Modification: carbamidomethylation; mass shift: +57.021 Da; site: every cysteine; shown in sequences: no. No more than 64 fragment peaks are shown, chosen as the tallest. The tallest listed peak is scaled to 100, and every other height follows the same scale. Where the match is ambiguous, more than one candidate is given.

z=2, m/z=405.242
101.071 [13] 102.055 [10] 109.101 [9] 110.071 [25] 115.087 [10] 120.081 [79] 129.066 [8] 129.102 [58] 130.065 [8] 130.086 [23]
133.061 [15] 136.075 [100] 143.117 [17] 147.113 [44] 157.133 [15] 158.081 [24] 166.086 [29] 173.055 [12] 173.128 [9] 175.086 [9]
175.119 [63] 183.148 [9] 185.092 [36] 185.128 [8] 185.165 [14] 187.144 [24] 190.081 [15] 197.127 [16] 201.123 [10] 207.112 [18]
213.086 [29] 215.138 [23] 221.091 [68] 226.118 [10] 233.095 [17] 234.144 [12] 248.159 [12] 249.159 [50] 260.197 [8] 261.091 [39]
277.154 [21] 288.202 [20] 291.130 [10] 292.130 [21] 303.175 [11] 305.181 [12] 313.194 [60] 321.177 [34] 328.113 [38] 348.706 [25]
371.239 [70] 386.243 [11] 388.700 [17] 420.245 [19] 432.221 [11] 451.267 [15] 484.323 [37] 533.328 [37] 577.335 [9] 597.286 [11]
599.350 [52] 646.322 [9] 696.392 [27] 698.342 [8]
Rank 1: IYLVSSK
Confidence in the match: 90%
Close rivals: LYLVSSK (prob. 5%)
Modified residues: none; Calculated mass: 808.4695 Da; Share of listed intensity explained: 27%; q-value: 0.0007; Precursor neutral mass: 808.469 Da; Order taken from the database: none
Peak assignments under the best match:
101.071 [13](unassigned) 102.055 [10](unassigned) 109.101 [9](unassigned) 110.071 [25](unassigned) 115.087 [10](unassigned) 120.081 [79](unassigned) 129.066 [8](unassigned) 129.102 [58](y1-H2O) 130.065 [8](unassigned) 130.086 [23](y1-NH3)
133.061 [15](unassigned) 136.075 [100](imm. Y) 143.117 [17](unassigned) 147.113 [44](y1) 157.133 [15](unassigned) 158.081 [24](unassigned) 166.086 [29](unassigned) 173.055 [12](unassigned) 173.128 [9](unassigned) 175.086 [9](unassigned)
175.119 [63](unassigned) 183.148 [9](unassigned) 185.092 [36](unassigned) 185.128 [8](unassigned) 185.165 [14](unassigned) 187.144 [24](unassigned) 190.081 [15](unassigned) 197.127 [16](unassigned) 201.123 [10](unassigned) 207.112 [18](unassigned)
213.086 [29](unassigned) 215.138 [23](unassigned) 221.091 [68](unassigned) 226.118 [10](unassigned) 233.095 [17](unassigned) 234.144 [12](y2) 248.159 [12](unassigned) 249.159 [50](a2) 260.197 [8](unassigned) 261.091 [39](unassigned)
277.154 [21](b2) 288.202 [20](unassigned) 291.130 [10](unassigned) 292.130 [21](unassigned) 303.175 [11](unassigned) 305.181 [12](unassigned) 313.194 [60](unassigned) 321.177 [34](y3) 328.113 [38](unassigned) 348.706 [25](unassigned)
371.239 [70](unassigned) 386.243 [11](unassigned) 388.700 [17](unassigned) 420.245 [19](y4) 432.221 [11](unassigned) 451.267 [15](unassigned) 484.323 [37](unassigned) 533.328 [37](y5) 577.335 [9](unassigned) 597.286 [11](unassigned)
599.350 [52](unassigned) 646.322 [9](unassigned) 696.392 [27](y6) 698.342 [8](unassigned)

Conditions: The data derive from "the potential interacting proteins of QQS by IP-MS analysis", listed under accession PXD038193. Taxonomy: Arabidopsis thaliana. The sample: material: anthers; time: flower stage 12-15; genotype: QQS overexpression (35S:QQS-GFP); extract: anti-GFP immunoprecipitation. Digestion enzyme: trypsin. The fragmentation method was HCD, and the measurements were made on LTQ.